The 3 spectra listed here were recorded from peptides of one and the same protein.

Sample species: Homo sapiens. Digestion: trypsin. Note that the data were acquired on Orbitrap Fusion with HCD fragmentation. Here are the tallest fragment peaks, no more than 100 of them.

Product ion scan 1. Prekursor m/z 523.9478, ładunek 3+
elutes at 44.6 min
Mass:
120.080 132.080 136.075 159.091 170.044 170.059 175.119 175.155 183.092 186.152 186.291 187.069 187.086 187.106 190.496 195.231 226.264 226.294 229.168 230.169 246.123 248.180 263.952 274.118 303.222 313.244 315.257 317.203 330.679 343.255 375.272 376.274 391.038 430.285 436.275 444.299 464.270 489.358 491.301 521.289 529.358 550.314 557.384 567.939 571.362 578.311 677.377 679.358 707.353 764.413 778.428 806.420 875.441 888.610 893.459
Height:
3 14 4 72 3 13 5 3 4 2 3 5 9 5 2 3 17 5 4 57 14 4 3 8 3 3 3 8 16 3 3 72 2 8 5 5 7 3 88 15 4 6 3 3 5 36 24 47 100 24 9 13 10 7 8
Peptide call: (+229.16)-SFGGEVSWDK(+229.16)
Reliability: confident, 99%
Could also be: -
Fragment ions:
  120.080 immonium F
  159.091 immonium W
  187.069 internal GE
  187.106 internal VS
  230.169 cleaved tag
  246.123 internal SW-CO
  274.118 internal SW
  317.203 b1
  330.679 y3-NH3^2+
  376.274 y1
  436.275 a2
  464.270 b2
  491.301 y2
  521.289 b3
  550.314 a4
  578.311 b4
  677.377 y3
  679.358 a5
  707.353 b5
  764.413 y4
  778.428 a6
  806.420 b6
  875.441 b7-H2O
  893.459 b7

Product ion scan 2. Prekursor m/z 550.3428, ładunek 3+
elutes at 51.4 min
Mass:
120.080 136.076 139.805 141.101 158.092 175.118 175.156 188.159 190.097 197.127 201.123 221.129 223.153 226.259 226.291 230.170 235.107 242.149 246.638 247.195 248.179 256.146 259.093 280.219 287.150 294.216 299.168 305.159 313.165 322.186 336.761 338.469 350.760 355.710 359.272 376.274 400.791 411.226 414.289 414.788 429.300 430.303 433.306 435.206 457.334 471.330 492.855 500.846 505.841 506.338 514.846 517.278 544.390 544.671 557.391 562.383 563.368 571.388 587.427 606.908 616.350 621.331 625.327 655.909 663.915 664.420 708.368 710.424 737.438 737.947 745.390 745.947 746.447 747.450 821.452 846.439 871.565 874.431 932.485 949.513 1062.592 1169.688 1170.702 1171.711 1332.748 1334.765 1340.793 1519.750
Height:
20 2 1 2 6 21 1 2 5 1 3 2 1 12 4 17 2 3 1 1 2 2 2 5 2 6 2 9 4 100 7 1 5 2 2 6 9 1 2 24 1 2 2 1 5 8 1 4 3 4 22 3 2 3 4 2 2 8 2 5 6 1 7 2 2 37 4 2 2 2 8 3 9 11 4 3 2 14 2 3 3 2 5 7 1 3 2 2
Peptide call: (+229.16)-K(+229.16)LQLSLADFR
Reliability: confident, 99%
Could also be: -
Fragment ions:
  120.080 immonium F
  158.092 y1-NH3
  175.118 y1
  201.123 internal LS
  230.170 cleaved tag
  242.149 internal LQ
  294.216 b1^2+
  305.159 y2-NH3
  322.186 y2
  350.760 b2^2+
  411.226 y7^2+
  414.788 b3^2+
  471.330 b4^2+
  505.841 b5-H2O^2+
  506.338 b5-NH3^2+
  514.846 b5^2+
  544.671 prec-NH3^3+
  562.383 b6-H2O^2+
  571.388 b6^2+
  587.427 b1
  606.908 b7^2+
  621.331 y5
  655.909 b8-NH3^2+
  664.420 b8^2+
  708.368 y6
  737.947 b9^2+
  821.452 y7
  932.485 y8-NH3
  949.513 y8
  1062.592 y9

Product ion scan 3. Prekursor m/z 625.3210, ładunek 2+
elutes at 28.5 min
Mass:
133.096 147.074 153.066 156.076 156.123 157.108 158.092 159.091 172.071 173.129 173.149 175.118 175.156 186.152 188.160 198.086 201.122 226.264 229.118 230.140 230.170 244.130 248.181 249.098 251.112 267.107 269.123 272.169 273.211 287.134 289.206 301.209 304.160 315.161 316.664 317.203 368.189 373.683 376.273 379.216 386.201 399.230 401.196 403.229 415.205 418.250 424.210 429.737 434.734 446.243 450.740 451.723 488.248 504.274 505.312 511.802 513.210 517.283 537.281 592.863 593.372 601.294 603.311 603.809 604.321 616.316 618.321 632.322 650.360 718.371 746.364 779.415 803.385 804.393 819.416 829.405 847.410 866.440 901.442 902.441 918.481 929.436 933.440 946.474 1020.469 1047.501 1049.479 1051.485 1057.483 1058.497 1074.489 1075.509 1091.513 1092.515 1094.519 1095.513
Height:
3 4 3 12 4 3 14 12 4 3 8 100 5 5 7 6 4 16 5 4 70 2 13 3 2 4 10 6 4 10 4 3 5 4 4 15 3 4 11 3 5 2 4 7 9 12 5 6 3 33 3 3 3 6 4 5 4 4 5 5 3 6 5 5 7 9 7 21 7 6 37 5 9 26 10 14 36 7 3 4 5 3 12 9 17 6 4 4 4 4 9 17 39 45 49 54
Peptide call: (+229.16)-SEWNTVER
Reliability: confident, 99%
Could also be: -
Fragment ions:
  157.108 y1-H2O
  158.092 y1-NH3
  159.091 immonium W
  173.129 internal TV-CO
  175.118 y1
  201.122 internal TV
  229.118 internal VE
  230.170 cleaved tag
  244.130 y4-NH3^2+
  287.134 y2-NH3
  289.206 a1
  304.160 y2
  317.203 b1
  386.201 y3-NH3
  403.229 y3
  418.250 a2
  446.243 b2
  504.274 y4
  601.294 y5-NH3
  604.321 a3
  616.316 prec-H2O^2+
  618.321 y5
  632.322 b3
  718.371 a4
  746.364 b4
  804.393 y6
  819.416 a5
  829.405 b5-H2O
  847.410 b5
  918.481 a6
  933.440 y7
  946.474 b6
  1058.497 b7-NH3
  1075.509 b7

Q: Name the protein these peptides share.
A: Pescadillo homolog (PES1, O00541).

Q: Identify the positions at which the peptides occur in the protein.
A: KLQLSLADFR (26-35), SEWNTVER (99-106), SFGGEVSWDK (349-358).

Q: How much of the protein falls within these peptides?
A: Coverage: 28 of 588 residues, 5%.